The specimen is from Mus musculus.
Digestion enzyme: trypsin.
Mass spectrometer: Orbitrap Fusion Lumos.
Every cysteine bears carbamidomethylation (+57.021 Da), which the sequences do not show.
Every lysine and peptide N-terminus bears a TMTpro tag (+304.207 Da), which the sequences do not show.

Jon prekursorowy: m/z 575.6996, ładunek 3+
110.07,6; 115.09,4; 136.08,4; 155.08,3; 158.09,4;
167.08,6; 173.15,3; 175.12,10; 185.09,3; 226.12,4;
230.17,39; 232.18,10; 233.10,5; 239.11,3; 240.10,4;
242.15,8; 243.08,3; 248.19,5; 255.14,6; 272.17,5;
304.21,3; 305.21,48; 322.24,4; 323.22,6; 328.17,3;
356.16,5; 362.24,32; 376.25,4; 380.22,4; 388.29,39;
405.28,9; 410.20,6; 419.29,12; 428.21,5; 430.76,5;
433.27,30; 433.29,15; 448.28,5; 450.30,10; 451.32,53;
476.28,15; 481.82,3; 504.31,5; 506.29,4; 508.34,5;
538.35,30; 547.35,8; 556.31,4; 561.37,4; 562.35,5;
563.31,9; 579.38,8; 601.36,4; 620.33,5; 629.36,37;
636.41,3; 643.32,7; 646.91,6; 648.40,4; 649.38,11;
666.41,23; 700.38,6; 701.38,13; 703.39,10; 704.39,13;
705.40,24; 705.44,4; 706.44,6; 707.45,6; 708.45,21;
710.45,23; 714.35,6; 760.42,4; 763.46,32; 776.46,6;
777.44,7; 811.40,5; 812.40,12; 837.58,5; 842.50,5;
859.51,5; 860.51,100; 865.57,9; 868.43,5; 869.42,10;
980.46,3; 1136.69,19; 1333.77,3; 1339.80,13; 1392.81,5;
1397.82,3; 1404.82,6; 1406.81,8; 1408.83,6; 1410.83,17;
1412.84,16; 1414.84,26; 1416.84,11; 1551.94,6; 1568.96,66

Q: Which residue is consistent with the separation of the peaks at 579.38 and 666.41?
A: Here the gap is 87.03, a match for serine (S) with its residue mass of 87.03.

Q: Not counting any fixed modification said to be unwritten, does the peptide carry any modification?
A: No.

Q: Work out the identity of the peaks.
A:
305.21 → whole tag
405.28 → a1
410.20 → PPSQ internal
430.76 → y5^2
433.27 → b1
433.29 → b2^2
451.32 → y1
481.82 → b3^2
561.37 → y2-H2O
562.35 → y2-NH3
579.38 → y2
646.91 → y6^2
648.40 → y3-H2O
649.38 → y3-NH3
666.41 → y3
763.46 → y4
837.58 → a2
842.50 → y5-H2O
860.51 → y5
865.57 → b2

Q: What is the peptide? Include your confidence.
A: QKPPSQK
Assignment confidence: secure, 99%

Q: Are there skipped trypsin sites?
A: No.

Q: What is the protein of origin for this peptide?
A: RNA-binding protein 15 (Rbm15, Q0VBL3), residues 764 to 770.

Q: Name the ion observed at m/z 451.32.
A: The ion at m/z 451.32 is y1, corresponding to the last residue (K), charge 1+.